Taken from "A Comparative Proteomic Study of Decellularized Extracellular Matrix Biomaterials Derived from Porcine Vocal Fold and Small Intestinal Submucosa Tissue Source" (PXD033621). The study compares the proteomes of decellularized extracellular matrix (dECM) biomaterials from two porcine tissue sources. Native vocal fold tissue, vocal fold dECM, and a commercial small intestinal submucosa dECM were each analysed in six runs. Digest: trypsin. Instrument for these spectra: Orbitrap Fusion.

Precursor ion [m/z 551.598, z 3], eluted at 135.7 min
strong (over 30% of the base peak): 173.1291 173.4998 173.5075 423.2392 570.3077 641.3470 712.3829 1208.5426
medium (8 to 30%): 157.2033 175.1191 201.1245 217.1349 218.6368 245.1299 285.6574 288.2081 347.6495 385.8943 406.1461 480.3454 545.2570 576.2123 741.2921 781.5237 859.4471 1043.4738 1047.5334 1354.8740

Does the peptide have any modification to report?
Yes. The peptide carries the following: carboxymethylation on C5.

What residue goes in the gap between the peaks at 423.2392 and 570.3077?
Between the peaks lies a gap of 147.0685, matching phenylalanine (F), for which the residue mass is 147.0684.

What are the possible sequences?
TVPFC[Carboxymethyl]STFAAFFTR [high, 99%]

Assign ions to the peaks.
y1 175.1191, y3 423.2392, y4 570.3077, y4(2+) 285.6574, y5 641.3470, y6 712.3829, y7 859.4471, y9 1047.5334, y10 1208.5426, b2 201.1245, a2 173.1291, PF-CO internal 217.1349, PF internal 245.1299, PFC[Carboxymethyl] internal 406.1461, PFC[Carboxymethyl]STF internal 741.2921

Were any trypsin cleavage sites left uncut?
None.

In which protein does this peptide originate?
Transketolase (TKT, A0A8D2BKD7), residues 494 to 507; the same sequence is also encoded elsewhere (other genes: 3).

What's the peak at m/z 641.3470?
m/z 641.3470, ion y5, the last 5 residues (AFFTR), charge 1+.